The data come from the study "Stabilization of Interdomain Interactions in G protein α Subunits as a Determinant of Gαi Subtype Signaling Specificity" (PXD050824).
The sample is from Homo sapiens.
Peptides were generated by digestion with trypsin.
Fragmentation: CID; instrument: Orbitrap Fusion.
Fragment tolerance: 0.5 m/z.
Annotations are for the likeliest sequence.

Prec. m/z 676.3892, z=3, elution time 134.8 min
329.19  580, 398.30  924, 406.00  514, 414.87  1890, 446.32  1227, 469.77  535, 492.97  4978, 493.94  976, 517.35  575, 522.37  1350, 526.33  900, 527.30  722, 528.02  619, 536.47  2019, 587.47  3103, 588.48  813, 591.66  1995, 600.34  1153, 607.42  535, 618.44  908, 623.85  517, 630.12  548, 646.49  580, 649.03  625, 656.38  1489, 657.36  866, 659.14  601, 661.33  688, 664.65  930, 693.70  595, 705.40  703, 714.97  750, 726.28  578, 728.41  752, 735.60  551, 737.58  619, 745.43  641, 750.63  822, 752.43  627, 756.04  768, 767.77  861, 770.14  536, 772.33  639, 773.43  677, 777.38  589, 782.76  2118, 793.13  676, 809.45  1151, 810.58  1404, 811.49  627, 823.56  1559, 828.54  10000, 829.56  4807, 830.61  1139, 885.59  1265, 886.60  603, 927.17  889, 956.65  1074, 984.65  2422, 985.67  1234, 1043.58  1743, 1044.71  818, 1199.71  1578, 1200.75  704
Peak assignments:
446.32,y4
517.35,y5
618.44,y6
956.65,y9
1043.58,y10
522.37,y10++
587.47,b3
885.59,b7
984.65,b8
492.97,b8++
536.47,b9++
649.03,b11++
705.40,b12++
756.04,b13++
927.17,b17++
656.38,b4-H2O
646.49,a4
414.87,y8++ or b6++
810.58,y8-H2O or b6-H2O
828.54,y8 or b6
1199.71,y12 or b10
588.48,b3 iso1
886.60,b7 iso1
985.67,b8 iso1
1044.71,y10 iso1
Proposed sequence: [+229.1629]-MLLSPGGVSQPLTASLAR
P(correct): 99%
Could also be: nothing close
Molecular formula: C86[13C]4H156N23[15N]O26S | Theoretical neutral mass: 2026.1448 Da | Precursor mass error: +0.5 ppm | Explained intensity: 55% | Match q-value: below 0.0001 | Taxon: Homo sapiens